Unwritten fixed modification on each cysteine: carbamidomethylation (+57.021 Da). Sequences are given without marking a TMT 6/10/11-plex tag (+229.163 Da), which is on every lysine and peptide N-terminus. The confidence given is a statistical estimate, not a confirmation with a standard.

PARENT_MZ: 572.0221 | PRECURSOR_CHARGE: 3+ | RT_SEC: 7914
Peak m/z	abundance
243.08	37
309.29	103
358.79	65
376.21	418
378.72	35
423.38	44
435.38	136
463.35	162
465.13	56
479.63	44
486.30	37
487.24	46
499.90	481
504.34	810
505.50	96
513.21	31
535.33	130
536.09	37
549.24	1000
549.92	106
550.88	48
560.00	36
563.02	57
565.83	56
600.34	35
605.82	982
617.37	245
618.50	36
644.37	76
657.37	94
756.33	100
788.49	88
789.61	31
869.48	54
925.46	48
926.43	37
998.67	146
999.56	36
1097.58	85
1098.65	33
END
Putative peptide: LAQDVIEVIQK [confident]
Monoisotopic mass: 1713.0442 Da
Backbone bonds with an ion: 7 of 10
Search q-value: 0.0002
Protein match: protein phosphatase methylesterase-1 (PAPYR_9907, A0ABQ8UB99)
Protein positions: 99-109
Neutral mass: 1713.044 Da
Residues the ladder does not order: L1-D4
Annotation:
- y1, 376.21
- y2, 504.34
- y3, 617.37
- y3++, 309.29
- y4++, 358.79
- y5++, 423.38
- y6++, 479.63
- b4, 657.37
- b5, 756.33
- b5++, 378.72
- b6, 869.48
- b6++, 435.38
- b7, 998.67
- b7++, 499.90
- b8, 1097.58
- b8++, 549.24
- b9++, 605.82
- y2-H2O, 486.30
- y2-NH3, 487.24
- y3-NH3, 600.34
- y2 M+1, 505.50
- y3 M+1, 618.50
- b7 M+1, 999.56
- b8 M+1, 1098.65

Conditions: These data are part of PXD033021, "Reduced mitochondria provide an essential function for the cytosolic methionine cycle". Organism of origin: Paratrimastix pyriformis. Digested with trypsin. Setup: Orbitrap Fusion, CID. Fragment masses are of low resolution, good to about 0.5 m/z.